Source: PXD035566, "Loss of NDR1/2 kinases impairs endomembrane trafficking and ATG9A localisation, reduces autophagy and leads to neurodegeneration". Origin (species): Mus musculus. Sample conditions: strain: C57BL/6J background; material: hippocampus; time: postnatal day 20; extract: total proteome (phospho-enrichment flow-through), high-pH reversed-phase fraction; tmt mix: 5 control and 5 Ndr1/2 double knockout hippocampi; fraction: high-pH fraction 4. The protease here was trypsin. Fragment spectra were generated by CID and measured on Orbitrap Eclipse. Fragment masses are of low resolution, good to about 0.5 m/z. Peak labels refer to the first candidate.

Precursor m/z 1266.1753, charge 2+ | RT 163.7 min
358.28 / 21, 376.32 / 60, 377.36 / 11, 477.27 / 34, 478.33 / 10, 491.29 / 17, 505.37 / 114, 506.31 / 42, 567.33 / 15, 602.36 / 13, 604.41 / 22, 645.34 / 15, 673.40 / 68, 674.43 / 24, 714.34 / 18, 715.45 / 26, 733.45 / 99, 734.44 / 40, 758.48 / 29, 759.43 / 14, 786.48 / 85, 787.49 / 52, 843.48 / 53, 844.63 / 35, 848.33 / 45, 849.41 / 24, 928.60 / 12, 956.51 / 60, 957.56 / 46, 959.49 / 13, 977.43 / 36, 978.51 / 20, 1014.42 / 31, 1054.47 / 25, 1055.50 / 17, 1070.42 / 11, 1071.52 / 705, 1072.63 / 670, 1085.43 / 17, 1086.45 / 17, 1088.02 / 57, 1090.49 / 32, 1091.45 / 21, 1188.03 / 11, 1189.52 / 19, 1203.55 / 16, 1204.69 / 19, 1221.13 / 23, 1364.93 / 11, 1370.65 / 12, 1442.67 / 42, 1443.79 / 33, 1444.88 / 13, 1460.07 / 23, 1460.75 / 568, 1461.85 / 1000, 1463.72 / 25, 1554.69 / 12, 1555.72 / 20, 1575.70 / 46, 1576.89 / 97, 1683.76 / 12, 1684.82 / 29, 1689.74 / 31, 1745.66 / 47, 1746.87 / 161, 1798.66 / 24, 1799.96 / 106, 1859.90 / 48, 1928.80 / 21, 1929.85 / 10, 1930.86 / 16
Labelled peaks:
376.32 → y1 +K(tmt)
491.29 → y2 +D
604.41 → y3 +L
733.45 → y4 +E
848.33 → y5 +D
977.43 → y6 +E
1090.49 → y7 +L
1460.75 → y10 +PC(cam)L
1575.70 → y11 +D
505.37 → b2 +(tmt)-QF
673.40 → b4 +PA
786.48 → b5 +L
843.48 → b6 +G
956.51 → b7 +L
1071.52 → b8 +D
715.45 → y4-H2O
1442.67 → y10-H2O
1054.47 → b8-NH3
477.27 → a2
758.48 → a5
377.36 → y1 isotope
506.31 → b2 isotope
674.43 → b4 isotope
734.44 → y4 isotope
787.49 → b5 isotope
844.63 → b6 isotope
849.41 → y5 isotope
957.56 → b7 isotope
978.51 → y6 isotope
1055.50 → b8-NH3 isotope
1091.45 → y7 isotope
Top hit: (tmt)-QFPALGLDPC(cam)LLEDELDK(tmt) [99%]
Elemental formula: C108[13C]8H185N23[15N]2O35S | Precursor mass error: -1.4 ppm | Matched intensity: 47% | Cleavages seen: 13 of 17 | Observed mass: 2530.336 Da | Order not shown by the fragments: Q1-F2, P3-A4, P9-L11